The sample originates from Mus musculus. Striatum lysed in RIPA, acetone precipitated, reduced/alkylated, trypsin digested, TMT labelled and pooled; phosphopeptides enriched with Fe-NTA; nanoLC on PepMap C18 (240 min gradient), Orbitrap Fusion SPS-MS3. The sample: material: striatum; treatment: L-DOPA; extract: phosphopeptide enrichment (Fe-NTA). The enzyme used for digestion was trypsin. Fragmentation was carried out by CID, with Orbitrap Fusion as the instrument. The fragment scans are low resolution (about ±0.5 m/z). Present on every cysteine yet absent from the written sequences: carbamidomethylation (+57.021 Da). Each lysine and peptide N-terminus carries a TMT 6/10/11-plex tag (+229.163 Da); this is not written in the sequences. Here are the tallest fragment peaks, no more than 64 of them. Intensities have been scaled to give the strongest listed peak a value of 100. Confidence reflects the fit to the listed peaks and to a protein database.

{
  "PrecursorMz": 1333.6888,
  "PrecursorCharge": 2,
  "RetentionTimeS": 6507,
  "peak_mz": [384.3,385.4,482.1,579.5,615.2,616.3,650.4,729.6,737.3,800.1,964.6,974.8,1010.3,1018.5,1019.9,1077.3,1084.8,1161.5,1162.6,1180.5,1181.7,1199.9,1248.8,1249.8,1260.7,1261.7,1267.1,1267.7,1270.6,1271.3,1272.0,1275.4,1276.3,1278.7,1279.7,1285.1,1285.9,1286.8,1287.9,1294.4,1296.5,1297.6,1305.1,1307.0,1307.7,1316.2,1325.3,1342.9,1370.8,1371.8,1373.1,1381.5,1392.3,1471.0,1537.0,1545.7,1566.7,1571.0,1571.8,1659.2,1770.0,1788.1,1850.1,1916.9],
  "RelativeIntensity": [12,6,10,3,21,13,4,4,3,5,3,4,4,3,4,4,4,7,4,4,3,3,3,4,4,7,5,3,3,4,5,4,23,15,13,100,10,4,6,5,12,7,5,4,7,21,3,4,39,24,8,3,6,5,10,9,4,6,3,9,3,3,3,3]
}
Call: AT(+79.97)PATEESTVPATQSSALPAAK [0.85]
Formula: C106[13C]8H191N26[15N]2O42P
Calculated mass: 2665.3617 Da
Matched intensity: 48%
Cleavages seen: 5 of 21
Source protein: CaM kinase-like vesicle-associated protein (Camkv, Q3UHL1)
Position in protein: 445-466
Order taken from the database: A1-T2, P3-A4, T5-S8, T9-V10, P11-L18, P19-K22
Peak annotations:
615.2: y4
1370.8: y12
1571.0: y14
482.1: b2
650.4: b4
1296.5: b10
384.3: b2-H3PO4
1278.7: b10-H2O
1285.1: precursor-H3PO4++
1279.7: b10-H2O isotope
1297.6: b10 isotope
1371.8: y12 isotope
1571.8: y14 isotope